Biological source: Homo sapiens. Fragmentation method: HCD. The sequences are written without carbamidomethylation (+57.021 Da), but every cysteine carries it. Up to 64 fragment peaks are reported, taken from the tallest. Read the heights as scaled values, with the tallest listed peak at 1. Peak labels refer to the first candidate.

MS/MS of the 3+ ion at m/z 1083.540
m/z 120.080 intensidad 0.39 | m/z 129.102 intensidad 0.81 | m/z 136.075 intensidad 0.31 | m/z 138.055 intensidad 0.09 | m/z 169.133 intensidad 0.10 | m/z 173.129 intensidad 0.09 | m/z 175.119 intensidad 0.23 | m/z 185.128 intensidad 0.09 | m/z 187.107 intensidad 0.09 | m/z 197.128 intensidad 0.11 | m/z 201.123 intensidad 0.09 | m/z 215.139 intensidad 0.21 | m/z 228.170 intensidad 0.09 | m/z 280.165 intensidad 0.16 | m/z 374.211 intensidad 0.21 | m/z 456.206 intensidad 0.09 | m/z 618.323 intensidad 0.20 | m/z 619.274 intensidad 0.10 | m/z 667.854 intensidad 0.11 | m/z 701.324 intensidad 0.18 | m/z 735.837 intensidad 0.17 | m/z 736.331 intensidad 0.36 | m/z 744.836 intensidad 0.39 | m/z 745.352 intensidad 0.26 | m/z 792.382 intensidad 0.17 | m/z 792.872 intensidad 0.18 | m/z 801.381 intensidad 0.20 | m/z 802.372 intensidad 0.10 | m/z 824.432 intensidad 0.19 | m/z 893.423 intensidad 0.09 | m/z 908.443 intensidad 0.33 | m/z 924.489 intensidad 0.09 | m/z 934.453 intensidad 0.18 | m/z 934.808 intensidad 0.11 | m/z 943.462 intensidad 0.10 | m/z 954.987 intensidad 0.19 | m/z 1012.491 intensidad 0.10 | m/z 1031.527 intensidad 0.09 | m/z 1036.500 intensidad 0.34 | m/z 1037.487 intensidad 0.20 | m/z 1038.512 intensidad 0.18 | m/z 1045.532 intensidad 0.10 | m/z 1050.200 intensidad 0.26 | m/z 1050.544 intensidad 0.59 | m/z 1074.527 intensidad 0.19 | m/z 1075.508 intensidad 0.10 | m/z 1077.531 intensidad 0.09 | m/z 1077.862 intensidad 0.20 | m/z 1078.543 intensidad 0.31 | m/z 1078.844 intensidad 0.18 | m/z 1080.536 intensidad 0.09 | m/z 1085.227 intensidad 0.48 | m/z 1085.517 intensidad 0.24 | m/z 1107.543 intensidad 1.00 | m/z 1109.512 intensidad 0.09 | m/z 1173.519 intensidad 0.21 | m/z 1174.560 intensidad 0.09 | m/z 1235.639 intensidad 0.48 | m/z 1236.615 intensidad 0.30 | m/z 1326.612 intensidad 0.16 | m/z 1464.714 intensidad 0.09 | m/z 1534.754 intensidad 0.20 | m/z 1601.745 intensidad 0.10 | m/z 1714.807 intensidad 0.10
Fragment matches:
* 175.119 = y1
* 374.211 = y3
* 908.443 = y7
* 1036.500 = y8
* 1107.543 = y9
* 1235.639 = y10
* 618.323 = y10++
* 667.854 = y11++
* 824.432 = y14++
* 924.489 = y16++
* 201.123 = b2
* 1173.519 = b10
* 701.324 = b12++
* 744.836 = b13++
* 1601.745 = b14
* 801.381 = b14++
* 735.837 = b13-H2O++
* 736.331 = b13-NH3++
* 792.382 = b14-H2O++
* 792.872 = b14-NH3++
* 1464.714 = b26-H2O++
* 173.129 = a2
* 1077.531 = precursor-H2O+++
* 1077.862 = precursor-NH3+++
* 185.128 = int IA
* 228.170 = int VK
* 136.075 = immonium Y
Proposed sequence: LSMDNNRNLDLDSIIAEVKAQYEEIAQR
How sure: 0.90
Runners-up: -
Formula: C137H226N40O49S
Monoisotopic mass: 3247.6143 Da
Explained intensity: 46%
Neutral mass: 3247.598 Da
Order taken from the database: L1-S2, M3-D10, L11-D12, I15-E17, Y22-I25, A26-Q27